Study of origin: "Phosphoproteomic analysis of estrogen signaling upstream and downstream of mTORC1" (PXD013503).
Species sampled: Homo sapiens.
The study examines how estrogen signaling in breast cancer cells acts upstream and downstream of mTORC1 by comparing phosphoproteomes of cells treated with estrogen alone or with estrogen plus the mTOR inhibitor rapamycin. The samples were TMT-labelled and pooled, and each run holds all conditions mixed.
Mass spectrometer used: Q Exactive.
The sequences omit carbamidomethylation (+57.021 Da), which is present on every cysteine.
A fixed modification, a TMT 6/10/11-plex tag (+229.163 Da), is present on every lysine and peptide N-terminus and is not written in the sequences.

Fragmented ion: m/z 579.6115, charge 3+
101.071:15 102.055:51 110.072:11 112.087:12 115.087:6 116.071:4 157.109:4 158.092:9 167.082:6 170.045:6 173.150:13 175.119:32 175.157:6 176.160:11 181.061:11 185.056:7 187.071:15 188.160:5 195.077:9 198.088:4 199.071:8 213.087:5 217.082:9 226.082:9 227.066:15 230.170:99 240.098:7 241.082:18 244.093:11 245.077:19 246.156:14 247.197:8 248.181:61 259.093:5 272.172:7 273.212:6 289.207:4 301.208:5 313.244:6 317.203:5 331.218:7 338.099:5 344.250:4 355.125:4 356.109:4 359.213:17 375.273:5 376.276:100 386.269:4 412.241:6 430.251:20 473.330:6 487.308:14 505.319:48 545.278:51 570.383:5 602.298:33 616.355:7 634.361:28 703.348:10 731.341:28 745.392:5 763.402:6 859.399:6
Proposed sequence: EADGEQDEEEK, high
PTMs: only the fixed ones | Chemical formula: C65[13C]8H115N15[15N]2O31 | Monoisotopic mass: 1735.8154 Da | Mass error: -1.6 ppm | Bond coverage: 10 of 10 | Protein: Cell division cycle and apoptosis regulator protein 1 (CCAR1, Q8IX12) | Protein's organism: Homo sapiens | Residues the ladder does not order: none
Assignments:
376.276: y1
230.170: tag ion
545.278: b3
102.055: imm(E)
505.319: y2
602.298: b4
634.361: y3
731.341: b5
430.251: b2
359.213: b1
101.071: imm(Q)
487.308: y2-H2O
244.093: int. ADG
703.348: a5
616.355: y3-H2O
331.218: a1
763.402: y4
859.399: b6
412.241: b2-H2O
745.392: y4-H2O